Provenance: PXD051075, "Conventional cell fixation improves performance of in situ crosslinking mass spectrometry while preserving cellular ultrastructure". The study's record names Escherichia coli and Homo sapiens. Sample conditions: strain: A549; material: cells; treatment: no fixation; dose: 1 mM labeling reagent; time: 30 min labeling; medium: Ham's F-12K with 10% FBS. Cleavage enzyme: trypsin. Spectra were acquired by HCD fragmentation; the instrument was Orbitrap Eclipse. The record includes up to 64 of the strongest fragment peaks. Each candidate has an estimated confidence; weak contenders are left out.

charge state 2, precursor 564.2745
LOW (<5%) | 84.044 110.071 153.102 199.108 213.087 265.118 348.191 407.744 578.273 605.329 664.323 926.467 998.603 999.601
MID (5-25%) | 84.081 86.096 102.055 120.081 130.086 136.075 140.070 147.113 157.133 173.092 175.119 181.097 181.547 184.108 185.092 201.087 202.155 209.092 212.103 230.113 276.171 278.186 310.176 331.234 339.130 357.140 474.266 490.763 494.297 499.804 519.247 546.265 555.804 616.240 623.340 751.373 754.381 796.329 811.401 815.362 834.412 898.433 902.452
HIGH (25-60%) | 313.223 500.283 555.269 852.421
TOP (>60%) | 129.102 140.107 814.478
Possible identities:
  QTSGMEYK(prop)K [90%]
Formula: C48H78N12O17S | Measured neutral mass: 1126.534 Da | Residues whose order the peaks leave open: Q1-T2
Peaks accounted for:
* 84.044 = imm E-H2O
* 84.081 = imm K-NH3
* 102.055 = imm E
* 129.102 = y1-H2O
* 130.086 = y1-NH3
* 136.075 = imm Y
* 147.113 = y1
* 212.103 = b2-H2O
* 213.087 = b2-NH3
* 230.113 = b2
* 313.223 = y2-H2O
* 331.234 = y2
* 357.140 = b4-NH3
* 494.297 = y3
* 555.269 = precursor-H2O++
* 605.329 = y4-H2O
* 616.240 = b6-H2O
* 623.340 = y4
* 754.381 = y5
* 811.401 = y6
* 898.433 = y7